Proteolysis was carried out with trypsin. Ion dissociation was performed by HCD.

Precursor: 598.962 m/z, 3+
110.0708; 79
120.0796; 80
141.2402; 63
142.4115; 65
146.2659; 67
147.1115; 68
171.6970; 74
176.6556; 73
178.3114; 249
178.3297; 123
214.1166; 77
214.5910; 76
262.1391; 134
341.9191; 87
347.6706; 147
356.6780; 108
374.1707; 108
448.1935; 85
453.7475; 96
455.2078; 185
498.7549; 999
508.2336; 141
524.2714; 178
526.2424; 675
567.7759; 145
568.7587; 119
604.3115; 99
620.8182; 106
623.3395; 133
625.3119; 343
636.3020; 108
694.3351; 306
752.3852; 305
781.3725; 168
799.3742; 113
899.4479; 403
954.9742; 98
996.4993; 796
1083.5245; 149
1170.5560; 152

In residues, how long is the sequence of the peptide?
Length: 16 residues.

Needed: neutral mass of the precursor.
It is 1793.864 Da, since (m/z − 1.00728) × 3 gives that value.

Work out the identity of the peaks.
{"110.0708": "Imm-H", "120.0796": "Imm-F", "147.1115": "y1", "262.1391": "y2", "347.6706": "b7-H2O 2+", "356.6780": "b7 2+", "374.1707": "int PFE", "455.2078": "b4", "498.7549": "y8 2+", "508.2336": "b5-H2O", "524.2714": "y4", "526.2424": "b5", "623.3395": "y5", "625.3119": "b6", "636.3020": "b12 2+", "694.3351": "b7-H2O", "752.3852": "y6", "781.3725": "b8-H2O", "799.3742": "b8", "899.4479": "y7", "996.4993": "y8", "1083.5245": "y9", "1170.5560": "y10"}

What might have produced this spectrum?
HSVMAVSSPFEVYVDK
How sure: 0.99

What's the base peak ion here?
m/z 498.7549 is assigned as y8 2+, that is, the last 8 residues (PFEVYVDK), charge 2+.